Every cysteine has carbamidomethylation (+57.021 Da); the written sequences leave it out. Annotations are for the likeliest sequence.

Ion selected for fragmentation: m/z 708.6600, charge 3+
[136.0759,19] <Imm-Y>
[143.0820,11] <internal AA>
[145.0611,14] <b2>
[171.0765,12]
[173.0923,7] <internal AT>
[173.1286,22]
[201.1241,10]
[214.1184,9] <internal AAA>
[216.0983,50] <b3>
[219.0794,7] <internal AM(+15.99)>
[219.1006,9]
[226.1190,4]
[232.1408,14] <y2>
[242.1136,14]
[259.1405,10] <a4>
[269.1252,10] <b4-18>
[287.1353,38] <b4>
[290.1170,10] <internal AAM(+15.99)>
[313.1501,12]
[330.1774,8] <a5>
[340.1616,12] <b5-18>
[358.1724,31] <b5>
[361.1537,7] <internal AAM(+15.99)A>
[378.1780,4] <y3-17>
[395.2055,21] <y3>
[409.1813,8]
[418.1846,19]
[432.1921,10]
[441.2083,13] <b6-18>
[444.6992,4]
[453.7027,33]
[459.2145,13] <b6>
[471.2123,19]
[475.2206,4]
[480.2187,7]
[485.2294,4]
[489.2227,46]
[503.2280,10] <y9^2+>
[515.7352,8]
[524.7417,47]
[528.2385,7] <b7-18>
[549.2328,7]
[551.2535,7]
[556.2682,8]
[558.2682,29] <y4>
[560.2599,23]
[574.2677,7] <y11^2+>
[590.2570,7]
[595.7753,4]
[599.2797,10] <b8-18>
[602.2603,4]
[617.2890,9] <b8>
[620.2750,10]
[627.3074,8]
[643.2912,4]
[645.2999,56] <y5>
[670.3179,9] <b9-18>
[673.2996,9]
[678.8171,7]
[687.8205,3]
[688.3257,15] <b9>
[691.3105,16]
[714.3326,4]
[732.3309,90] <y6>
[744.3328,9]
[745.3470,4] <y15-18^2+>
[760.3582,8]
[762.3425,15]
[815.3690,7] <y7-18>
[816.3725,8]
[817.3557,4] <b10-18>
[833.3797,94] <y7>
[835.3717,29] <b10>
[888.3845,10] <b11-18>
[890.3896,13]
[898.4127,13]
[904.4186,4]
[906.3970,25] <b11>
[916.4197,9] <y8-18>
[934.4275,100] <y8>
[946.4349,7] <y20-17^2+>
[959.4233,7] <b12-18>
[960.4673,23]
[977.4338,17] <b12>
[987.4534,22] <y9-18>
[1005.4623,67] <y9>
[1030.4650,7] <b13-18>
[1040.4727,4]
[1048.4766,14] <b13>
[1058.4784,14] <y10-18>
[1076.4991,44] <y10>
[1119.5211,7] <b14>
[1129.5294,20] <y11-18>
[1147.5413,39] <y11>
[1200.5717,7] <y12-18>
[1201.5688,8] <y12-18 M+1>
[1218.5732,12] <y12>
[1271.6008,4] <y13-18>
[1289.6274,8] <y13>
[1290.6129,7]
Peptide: SGAAATSAAM(+15.99)AAAAATTSSYYGR [99%]
Calculated monoisotopic mass: 2122.9589 Da; Error: -0.4 ppm; Intensity explained: 69%; Bond coverage: 19 of 22; Organism: Homo sapiens; Precursor neutral mass: 2122.958 Da

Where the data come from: Organism: Homo sapiens. Fragmentation by HCD.